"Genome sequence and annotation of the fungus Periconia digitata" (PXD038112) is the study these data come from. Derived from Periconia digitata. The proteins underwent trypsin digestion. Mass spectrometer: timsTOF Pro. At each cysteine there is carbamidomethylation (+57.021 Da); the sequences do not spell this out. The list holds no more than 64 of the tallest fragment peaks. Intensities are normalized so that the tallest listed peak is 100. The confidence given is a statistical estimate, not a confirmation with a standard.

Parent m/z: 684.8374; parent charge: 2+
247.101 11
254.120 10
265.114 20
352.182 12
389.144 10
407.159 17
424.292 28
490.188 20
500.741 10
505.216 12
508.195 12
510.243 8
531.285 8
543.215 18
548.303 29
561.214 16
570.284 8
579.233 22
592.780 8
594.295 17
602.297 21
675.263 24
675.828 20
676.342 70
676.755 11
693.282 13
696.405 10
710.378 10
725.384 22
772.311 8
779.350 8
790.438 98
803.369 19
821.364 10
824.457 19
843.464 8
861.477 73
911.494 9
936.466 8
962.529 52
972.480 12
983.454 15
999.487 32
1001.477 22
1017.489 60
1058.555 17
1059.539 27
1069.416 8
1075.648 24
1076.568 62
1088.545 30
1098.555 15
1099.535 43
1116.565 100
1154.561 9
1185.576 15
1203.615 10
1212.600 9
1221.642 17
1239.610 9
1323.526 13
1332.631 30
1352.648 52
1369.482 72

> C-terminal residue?
It is phenylalanine (F).

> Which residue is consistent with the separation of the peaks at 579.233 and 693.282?
The peaks are 114.049 apart, matching asparagine (N) with residue mass 114.043.

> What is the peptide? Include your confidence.
* EYNTANKPVVSF: 0.99

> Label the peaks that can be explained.
352.182 is y3 | 548.303 is y5 | 790.438 is y7 | 861.477 is y8 | 962.529 is y9 | 1076.568 is y10 | 1239.610 is y11 | 407.159 is b3 | 508.195 is b4 | 579.233 is b5 | 693.282 is b6 | 821.364 is b7 | 1017.489 is b9 | 1116.565 is b10 | 1203.615 is b11 | 602.297 is b11 2+ | 843.464 is y8-H2O | 1058.555 is y10-H2O | 1059.539 is y10-NH3 | 1221.642 is y11-H2O | 389.144 is b3-H2O | 490.188 is b4-H2O | 675.263 is b6-H2O | 803.369 is b7-H2O | 999.487 is b9-H2O | 500.741 is b9-NH3 2+ | 1098.555 is b10-H2O | 1099.535 is b10-NH3 | 1185.576 is b11-H2O | 265.114 is a2 | 675.828 is parent-H2O 2+ | 676.342 is parent-NH3 2+

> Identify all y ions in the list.
y3, y5, y7, y8, y9, y10 and y11.

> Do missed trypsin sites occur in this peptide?
No.

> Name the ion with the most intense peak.
The peak at m/z 1116.565 comes from b10, that is, the first 10 residues (EYNTANKPVV), charge 1+.